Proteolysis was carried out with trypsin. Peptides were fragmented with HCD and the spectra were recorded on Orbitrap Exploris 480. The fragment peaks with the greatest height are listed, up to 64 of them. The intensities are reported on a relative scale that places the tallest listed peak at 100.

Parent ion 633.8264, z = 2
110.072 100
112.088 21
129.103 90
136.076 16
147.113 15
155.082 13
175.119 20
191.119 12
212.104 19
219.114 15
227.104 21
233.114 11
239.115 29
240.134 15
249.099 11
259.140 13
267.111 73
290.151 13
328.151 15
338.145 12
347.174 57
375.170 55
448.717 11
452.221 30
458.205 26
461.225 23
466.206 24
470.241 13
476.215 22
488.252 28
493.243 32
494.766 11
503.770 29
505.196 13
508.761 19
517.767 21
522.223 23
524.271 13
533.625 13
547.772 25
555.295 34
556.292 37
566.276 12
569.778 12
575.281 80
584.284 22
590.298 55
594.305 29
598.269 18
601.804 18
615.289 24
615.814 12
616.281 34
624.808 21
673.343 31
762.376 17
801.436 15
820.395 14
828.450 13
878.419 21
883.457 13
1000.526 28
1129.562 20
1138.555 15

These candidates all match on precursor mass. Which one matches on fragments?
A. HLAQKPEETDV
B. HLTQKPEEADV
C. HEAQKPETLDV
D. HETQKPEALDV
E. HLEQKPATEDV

Best fit: C
The b and y ion matches total 4 for A, 4 for B, 13 for C, 7 for D and 4 for E.

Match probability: 99%
Marked peaks: 110.072 = H immonium; 233.114 = y2; 239.115 = a2; 249.099 = b2-18; 267.111 = b2; 328.151 = int PET; 338.145 = b3; 452.221 = b8-18(2+); 461.225 = b8(2+); 466.206 = b4; 508.761 = b9-18(2+); 517.767 = b9(2+); 556.292 = y10-18(2+); 566.276 = b10-18(2+); 575.281 = b10(2+); 594.305 = b5; 624.808 = precursor-18(2+); 673.343 = y6; 801.436 = y7; 820.395 = b7; 1000.526 = y9; 1129.562 = y10